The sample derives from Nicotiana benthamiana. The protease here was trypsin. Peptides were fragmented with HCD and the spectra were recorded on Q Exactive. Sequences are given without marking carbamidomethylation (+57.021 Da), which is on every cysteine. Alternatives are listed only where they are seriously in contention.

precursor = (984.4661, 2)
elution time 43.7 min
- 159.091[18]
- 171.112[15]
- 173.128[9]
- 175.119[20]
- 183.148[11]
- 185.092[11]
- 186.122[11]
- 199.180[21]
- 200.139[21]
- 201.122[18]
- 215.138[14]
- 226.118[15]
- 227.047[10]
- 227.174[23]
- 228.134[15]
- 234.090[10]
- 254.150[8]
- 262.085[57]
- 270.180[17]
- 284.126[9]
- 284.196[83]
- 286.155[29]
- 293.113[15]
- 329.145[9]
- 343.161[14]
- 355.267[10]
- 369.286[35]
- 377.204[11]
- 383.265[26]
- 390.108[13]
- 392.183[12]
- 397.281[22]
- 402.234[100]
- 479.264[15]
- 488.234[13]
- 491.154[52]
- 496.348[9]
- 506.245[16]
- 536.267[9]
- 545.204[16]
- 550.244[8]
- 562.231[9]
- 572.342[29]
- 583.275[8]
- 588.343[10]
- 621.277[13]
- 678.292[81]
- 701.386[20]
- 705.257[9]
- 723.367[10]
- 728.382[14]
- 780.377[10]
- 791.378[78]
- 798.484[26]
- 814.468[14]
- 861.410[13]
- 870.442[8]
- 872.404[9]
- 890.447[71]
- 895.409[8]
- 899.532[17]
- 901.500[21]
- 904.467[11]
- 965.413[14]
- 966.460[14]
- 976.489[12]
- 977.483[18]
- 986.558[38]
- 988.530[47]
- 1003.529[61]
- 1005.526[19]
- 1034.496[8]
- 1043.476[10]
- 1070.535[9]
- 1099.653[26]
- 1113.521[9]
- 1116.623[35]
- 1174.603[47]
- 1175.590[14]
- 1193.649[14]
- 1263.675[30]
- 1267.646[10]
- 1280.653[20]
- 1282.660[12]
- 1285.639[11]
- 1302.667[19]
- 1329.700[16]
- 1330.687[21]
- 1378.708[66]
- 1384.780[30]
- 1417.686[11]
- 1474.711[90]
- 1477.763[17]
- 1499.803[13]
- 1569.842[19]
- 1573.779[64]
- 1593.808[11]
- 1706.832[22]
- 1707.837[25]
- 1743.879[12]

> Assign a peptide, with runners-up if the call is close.
TCNDVDFLLVIGDETEK
Posterior probability: 99%

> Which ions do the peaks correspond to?
y3+ at 377.204; y4+ at 506.245; y5+ at 621.277; y6+ at 678.292; y7+ at 791.378; y8+ at 890.447; y9+ at 1003.529; y10+ at 1116.623; y11+ at 1263.675; y12+ at 1378.708; y13+ at 1477.763; y15+ at 1706.832; b2+ at 262.085; b4+ at 491.154; b6+ at 705.257; b8+ at 965.413; y4-H2O+ at 488.234; a2+ at 234.090; internal VIG at 270.180; internal NDV at 329.145; internal LVIG at 383.265; internal CND at 390.108; y15+ iso1 at 1707.837